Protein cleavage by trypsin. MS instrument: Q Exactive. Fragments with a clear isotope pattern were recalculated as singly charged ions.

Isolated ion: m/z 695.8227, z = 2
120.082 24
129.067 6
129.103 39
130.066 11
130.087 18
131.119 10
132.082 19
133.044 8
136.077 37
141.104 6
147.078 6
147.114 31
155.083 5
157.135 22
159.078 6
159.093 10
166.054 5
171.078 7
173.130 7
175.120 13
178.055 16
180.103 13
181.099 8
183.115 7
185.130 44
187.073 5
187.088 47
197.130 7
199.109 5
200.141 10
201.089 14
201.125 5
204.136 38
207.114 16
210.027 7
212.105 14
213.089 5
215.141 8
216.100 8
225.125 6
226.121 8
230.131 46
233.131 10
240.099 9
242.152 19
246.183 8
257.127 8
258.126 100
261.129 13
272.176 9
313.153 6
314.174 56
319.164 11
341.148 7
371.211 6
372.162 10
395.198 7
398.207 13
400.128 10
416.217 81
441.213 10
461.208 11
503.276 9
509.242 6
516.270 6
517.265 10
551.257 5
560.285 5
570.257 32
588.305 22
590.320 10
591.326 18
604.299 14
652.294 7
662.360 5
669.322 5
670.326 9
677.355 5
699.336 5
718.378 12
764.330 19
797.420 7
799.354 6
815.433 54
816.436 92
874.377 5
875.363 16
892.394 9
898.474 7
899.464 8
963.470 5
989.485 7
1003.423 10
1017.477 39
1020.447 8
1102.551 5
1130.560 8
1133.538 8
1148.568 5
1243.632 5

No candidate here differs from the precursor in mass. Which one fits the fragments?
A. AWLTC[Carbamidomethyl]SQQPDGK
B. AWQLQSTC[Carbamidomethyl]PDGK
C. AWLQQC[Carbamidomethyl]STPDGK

Option C.

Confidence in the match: confident
Fragment assignments:
- 147.114: y1
- 204.136: y2
- 319.164: y3
- 416.217: y4
- 517.265: y5
- 604.299: y6
- 764.330: y7
- 892.394: y8
- 1020.447: y9
- 1133.538: y10
- 258.126: b2
- 371.211: b3
- 129.103: y1-H2O
- 130.087: y1-NH3
- 398.207: y4-H2O
- 875.363: y8-NH3
- 1003.423: y9-NH3
- 230.131: a2
- 133.044: immonium C(cam)
- 159.093: immonium W